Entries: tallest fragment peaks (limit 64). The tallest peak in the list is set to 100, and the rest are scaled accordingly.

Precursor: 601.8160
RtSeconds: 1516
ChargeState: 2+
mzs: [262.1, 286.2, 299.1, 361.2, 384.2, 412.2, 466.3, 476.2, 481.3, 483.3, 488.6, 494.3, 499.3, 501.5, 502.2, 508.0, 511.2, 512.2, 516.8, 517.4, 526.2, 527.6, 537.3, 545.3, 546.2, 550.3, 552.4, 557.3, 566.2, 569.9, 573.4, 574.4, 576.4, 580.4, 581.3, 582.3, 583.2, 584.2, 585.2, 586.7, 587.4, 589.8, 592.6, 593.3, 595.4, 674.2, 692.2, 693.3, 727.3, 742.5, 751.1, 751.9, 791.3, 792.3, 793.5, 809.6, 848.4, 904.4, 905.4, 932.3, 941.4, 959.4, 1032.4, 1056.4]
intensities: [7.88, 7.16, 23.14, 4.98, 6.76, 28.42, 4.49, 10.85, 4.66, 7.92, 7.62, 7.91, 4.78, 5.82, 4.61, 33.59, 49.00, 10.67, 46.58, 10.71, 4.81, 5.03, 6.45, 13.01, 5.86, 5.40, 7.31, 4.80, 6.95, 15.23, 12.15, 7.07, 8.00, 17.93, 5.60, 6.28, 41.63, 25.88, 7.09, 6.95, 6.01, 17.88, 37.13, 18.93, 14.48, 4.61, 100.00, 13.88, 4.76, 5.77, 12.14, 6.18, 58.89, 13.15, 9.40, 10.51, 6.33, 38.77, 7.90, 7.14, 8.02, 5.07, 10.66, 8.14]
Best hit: VAQLVSEDVDK
Posterior probability: 0.99
Modifications: none
Molecular formula: C51H87N13O20
Calculated monoisotopic mass: 1201.6190 Da
Explained intensity: 59%
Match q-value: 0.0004
Measured neutral mass: 1201.617 Da
Order not fixed by the main ion series: S6-E7
Peak annotations: {"262.1": "y2+", "361.2": "y3+", "476.2": "y4+", "692.2": "y6+", "791.3": "y7+", "904.4": "y8+", "1032.4": "y9+", "516.8": "y9++", "552.4": "y10++", "299.1": "b3+", "412.2": "b4+", "511.2": "b5+", "727.3": "b7+", "941.4": "b9+", "1056.4": "b10+", "674.2": "y6-H2O+", "508.0": "y9-H2O++", "494.3": "b5-NH3+", "384.2": "a4+", "483.3": "a5+", "592.6": "prec-H2O++", "512.2": "b5+ iso1", "693.3": "y6+ iso1", "792.3": "y7+ iso1", "905.4": "y8+ iso1"}

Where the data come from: The sample: run type: standard; material: synthetic tryptic peptide pool. Mass spectrometer Orbitrap Fusion ETD, fragmentation CID. Fragment m/z values are accurate only to about 0.5. The sample consists of synthetic peptides.